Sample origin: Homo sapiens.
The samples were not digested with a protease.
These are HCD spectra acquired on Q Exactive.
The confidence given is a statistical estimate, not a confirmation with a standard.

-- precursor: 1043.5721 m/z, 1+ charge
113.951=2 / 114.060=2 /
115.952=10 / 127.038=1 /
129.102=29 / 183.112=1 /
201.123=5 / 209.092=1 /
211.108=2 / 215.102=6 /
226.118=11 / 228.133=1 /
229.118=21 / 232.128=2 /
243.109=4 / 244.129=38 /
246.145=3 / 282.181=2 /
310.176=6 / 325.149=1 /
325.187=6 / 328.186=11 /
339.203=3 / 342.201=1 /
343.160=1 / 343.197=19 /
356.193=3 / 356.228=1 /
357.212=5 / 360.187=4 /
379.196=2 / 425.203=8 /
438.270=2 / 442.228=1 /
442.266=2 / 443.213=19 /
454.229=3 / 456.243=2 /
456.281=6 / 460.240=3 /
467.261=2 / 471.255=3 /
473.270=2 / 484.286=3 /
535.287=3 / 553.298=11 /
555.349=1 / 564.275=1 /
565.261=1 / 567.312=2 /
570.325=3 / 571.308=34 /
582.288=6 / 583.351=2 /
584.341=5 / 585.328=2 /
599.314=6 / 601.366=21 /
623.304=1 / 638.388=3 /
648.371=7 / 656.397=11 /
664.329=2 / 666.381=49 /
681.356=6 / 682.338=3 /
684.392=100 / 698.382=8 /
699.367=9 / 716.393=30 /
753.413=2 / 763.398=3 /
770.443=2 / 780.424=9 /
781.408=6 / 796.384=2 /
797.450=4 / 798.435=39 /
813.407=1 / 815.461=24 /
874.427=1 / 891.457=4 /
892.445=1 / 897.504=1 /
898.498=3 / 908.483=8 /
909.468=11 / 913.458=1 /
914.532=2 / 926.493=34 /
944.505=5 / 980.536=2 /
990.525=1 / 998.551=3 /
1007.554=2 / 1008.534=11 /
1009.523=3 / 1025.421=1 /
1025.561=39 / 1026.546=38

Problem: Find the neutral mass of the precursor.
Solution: Taking the proton mass 1.00728 off the m/z and then multiplying by 1 gives 1042.565 Da.

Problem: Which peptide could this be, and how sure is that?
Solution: EVVDKINQV
Reliability: 0.99

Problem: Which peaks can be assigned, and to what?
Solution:
201.123 → a2
215.102 → internal VD
228.133 → y2-H2O
229.118 → b2
243.109 → internal NQ
244.129 → internal DK
246.145 → y2
328.186 → b3
343.197 → internal VDK
356.193 → internal INQ
356.228 → internal KIN
357.212 → internal DKI
360.187 → y3
425.203 → b4-H2O
442.266 → internal VVDK
443.213 → b4
456.243 → y4-NH3
456.281 → internal VDKI
471.255 → internal DKIN
473.270 → y4
484.286 → internal KINQ
553.298 → b5-H2O
571.308 → b5
584.341 → y5-NH3
601.366 → y5
656.397 → a6
666.381 → b6-H2O
684.392 → b6
698.382 → y6-H2O
699.367 → y6-NH3
716.393 → y6
770.443 → a7
780.424 → b7-H2O
781.408 → b7-NH3
797.450 → y7-H2O
798.435 → b7
815.461 → y7
897.504 → y8-NH3
898.498 → a8
908.483 → b8-H2O
909.468 → b8-NH3
914.532 → y8
926.493 → b8
1025.561 → precursor-H2O
1026.546 → precursor-NH3

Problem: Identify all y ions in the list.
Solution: y2, y3, y4, y5, y6, y7 and y8.